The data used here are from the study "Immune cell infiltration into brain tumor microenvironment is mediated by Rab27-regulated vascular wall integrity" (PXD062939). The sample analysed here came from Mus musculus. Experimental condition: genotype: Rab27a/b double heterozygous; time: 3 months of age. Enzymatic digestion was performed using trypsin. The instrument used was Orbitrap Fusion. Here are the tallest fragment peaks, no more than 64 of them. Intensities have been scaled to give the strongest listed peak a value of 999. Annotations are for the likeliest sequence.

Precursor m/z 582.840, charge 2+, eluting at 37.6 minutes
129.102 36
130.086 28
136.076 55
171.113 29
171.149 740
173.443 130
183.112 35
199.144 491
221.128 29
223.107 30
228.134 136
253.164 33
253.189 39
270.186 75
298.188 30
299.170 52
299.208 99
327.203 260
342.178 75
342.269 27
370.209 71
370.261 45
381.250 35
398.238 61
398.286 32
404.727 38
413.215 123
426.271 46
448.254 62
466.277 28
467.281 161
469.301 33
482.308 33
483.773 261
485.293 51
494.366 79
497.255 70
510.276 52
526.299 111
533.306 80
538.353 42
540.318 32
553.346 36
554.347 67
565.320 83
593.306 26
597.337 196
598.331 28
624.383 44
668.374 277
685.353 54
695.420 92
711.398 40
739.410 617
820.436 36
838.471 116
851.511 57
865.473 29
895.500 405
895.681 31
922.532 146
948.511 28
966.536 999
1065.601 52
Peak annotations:
668.374: y6+
739.410: y7+
370.209: y7++
838.471: y8+
895.500: y9+
448.254: y9++
966.536: y10+
483.773: y10++
1065.601: y11+
533.306: y11++
199.144: b2+
327.203: b4+
426.271: b5+
129.102: y1-H2O+
130.086: y1-NH3+
171.149: a2+
299.208: a4+
171.113: internal-VA
228.134: internal-VAG
299.170: internal-AGVA
Call: VVAGVAT[Formyl]ALAHK - more likely than not
Precursor neutral mass: 1163.665 Da